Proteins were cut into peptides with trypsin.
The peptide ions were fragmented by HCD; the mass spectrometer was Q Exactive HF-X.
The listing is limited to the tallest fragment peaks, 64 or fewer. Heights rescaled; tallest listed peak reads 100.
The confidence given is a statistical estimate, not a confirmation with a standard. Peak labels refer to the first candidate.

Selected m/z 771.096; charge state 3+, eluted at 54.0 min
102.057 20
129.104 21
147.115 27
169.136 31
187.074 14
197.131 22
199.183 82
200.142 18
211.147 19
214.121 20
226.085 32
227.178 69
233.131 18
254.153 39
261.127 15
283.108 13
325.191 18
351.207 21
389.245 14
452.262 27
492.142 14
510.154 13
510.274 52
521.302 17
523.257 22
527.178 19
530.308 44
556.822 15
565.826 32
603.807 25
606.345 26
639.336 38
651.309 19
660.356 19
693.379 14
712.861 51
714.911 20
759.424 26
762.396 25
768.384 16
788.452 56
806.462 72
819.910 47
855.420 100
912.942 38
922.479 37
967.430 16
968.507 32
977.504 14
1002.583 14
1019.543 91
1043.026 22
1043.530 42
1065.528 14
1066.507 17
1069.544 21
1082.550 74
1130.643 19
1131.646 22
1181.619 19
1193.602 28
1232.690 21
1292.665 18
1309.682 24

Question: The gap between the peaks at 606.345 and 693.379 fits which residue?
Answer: Gap 87.034: serine (S), residue mass 87.032.

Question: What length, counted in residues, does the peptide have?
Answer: The peptide has 22 residues.

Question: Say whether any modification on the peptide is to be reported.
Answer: No, nothing to report.

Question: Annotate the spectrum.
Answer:
* 855.42 = y7
* 1082.55 = y9
* 806.46 = b8
* 788.45 = b8-H2O
* 530.31 = b11++
* 254.15 = PVG internal
* 639.34 = y5
* 565.83 = b12++
* 968.51 = y8
* 452.26 = b9++
* 147.12 = y1
* 606.35 = b6
* 1309.68 = y12
* 1131.65 = b12 M+1
* 129.10 = y1-H2O
* 102.06 = imm E
* 1130.64 = b12
* 1181.62 = y10
* 1292.67 = y12-NH3
* 325.19 = PVGA internal
* 521.30 = b11-H2O++
* 768.38 = y6
* 556.82 = b12-H2O++
* 389.25 = y3
* 693.38 = b7
* 1065.53 = y9-NH3
* 1002.58 = b10

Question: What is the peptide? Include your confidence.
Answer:
- QAVHAVSLPVGAVNISESYLEK (prob. 99%)
Apparently also in the isolation window: ILMYNSVDKEVPYVNAWAAK [z=3] - b2 227.18, y6 660.36, y7 759.42, y9 1019.54, b10 1193.60